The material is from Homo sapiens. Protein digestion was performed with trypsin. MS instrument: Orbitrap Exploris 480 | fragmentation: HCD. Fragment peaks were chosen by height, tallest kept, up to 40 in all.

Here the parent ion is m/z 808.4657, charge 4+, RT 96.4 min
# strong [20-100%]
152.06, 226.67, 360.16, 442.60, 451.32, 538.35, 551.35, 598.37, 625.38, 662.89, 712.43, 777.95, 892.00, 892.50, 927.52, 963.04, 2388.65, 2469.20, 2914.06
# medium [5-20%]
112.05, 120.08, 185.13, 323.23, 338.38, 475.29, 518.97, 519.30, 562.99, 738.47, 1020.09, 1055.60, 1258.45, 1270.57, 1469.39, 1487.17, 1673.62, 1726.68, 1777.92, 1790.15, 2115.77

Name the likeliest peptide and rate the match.
1) [TMTpro]-VFPDK[TMTpro]EVMLDAALALAAEISSK[TMTpro] | 99%

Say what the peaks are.
120.08 imm. F, 185.13 internal AL, 360.16 internal EVM, 451.32 y1, 538.35 y2, 551.35 b2, 598.37 b5++, 625.38 y3, 662.89 b6++, 712.43 b7++, 738.47 y4, 777.95 b8++, 892.00 b10++, 892.50 b10++ isotope, 927.52 b11++, 963.04 b12++

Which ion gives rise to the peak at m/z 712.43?
Assignment for m/z 712.43: b7++, i.e. the first 7 residues (VFPDKEV), charge 2+.

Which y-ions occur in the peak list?
y1, y2, y3 and y4.

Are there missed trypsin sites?
1: after K5.